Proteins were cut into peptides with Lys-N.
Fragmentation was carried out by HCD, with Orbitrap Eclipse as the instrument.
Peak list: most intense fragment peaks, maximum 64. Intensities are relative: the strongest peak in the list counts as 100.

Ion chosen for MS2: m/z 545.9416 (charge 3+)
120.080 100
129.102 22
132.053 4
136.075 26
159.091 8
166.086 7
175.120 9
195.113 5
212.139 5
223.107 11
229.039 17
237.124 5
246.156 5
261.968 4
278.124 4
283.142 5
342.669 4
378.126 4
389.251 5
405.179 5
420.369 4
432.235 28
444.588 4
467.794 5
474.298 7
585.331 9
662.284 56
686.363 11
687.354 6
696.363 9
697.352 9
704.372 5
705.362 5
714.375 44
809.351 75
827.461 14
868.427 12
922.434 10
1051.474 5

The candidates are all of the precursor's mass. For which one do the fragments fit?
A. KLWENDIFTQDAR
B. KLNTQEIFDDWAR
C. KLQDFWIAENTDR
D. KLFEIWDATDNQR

Option B, KLNTQEIFDDWAR. Matches (b and y ions) = 2 for A, 11 for B, 1 for C and 2 for D.

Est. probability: 99%
Labelled peaks: 120.080 is imm F; 159.091 is imm W; 175.120 is y1; 246.156 is y2; 378.126 is int FDD; 405.179 is y6²⁺; 432.235 is y3; 585.331 is b5; 662.284 is y5; 696.363 is b6-H2O; 697.352 is b6-NH3; 714.375 is b6; 809.351 is y6; 827.461 is b7; 922.434 is y7; 1051.474 is y8